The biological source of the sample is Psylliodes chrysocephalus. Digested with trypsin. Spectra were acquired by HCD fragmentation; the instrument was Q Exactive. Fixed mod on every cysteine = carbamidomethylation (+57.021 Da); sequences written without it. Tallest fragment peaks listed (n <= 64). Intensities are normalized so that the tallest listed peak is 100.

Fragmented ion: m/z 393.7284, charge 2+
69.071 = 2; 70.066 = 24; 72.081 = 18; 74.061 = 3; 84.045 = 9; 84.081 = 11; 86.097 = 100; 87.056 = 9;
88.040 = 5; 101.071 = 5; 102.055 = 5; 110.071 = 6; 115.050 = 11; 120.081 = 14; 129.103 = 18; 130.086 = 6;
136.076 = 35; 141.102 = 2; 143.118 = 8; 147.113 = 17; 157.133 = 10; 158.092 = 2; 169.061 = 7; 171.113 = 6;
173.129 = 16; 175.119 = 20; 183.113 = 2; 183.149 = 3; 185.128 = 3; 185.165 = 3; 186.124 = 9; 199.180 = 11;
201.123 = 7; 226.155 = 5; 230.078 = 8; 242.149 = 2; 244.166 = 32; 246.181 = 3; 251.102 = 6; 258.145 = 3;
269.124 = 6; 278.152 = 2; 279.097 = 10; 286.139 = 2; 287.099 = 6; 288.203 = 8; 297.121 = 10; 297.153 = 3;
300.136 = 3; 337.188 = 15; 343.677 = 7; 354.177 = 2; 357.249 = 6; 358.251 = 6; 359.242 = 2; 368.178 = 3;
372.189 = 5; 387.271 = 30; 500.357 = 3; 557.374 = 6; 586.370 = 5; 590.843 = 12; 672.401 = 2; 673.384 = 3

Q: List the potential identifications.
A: GGDGIVIR - 0.99

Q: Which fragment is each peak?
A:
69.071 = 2 unknown; 70.066 = 24 unknown; 72.081 = 18 imm(V); 74.061 = 3 unknown; 84.045 = 9 unknown; 84.081 = 11 unknown; 86.097 = 100 imm(L/I); 87.056 = 9 a(2);
88.040 = 5 imm(D); 101.071 = 5 unknown; 102.055 = 5 unknown; 110.071 = 6 unknown; 115.050 = 11 b(2); 120.081 = 14 unknown; 129.103 = 18 unknown; 130.086 = 6 unknown;
136.076 = 35 unknown; 141.102 = 2 unknown; 143.118 = 8 unknown; 147.113 = 17 unknown; 157.133 = 10 unknown; 158.092 = 2 y(1)-17; 169.061 = 7 unknown; 171.113 = 6 unknown;
173.129 = 16 unknown; 175.119 = 20 y(1); 183.113 = 2 unknown; 183.149 = 3 unknown; 185.128 = 3 unknown; 185.165 = 3 unknown; 186.124 = 9 unknown; 199.180 = 11 unknown;
201.123 = 7 unknown; 226.155 = 5 unknown; 230.078 = 8 b(3); 242.149 = 2 unknown; 244.166 = 32 unknown; 246.181 = 3 unknown; 251.102 = 6 unknown; 258.145 = 3 unknown;
269.124 = 6 unknown; 278.152 = 2 unknown; 279.097 = 10 unknown; 286.139 = 2 internal DGI; 287.099 = 6 b(4); 288.203 = 8 y(2); 297.121 = 10 unknown; 297.153 = 3 unknown;
300.136 = 3 unknown; 337.188 = 15 unknown; 343.677 = 7 unknown; 354.177 = 2 unknown; 357.249 = 6 unknown; 358.251 = 6 unknown; 359.242 = 2 unknown; 368.178 = 3 unknown;
372.189 = 5 unknown; 387.271 = 30 y(3); 500.357 = 3 y(4); 557.374 = 6 y(5); 586.370 = 5 unknown; 590.843 = 12 unknown; 672.401 = 2 y(6); 673.384 = 3 unknown

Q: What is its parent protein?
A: Uncharacterized protein (PSYICH_LOCUS938, A0A9P0CA98), residues 469 to 476.

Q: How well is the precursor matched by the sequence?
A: By calculation the m/z is 393.7271, which means an error of +3.4 ppm.

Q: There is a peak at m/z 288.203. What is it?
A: Ion y(2) is the peak at m/z 288.203: the last 2 residues (IR), charge 1+.

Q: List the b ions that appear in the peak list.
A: b2, b3 and b4.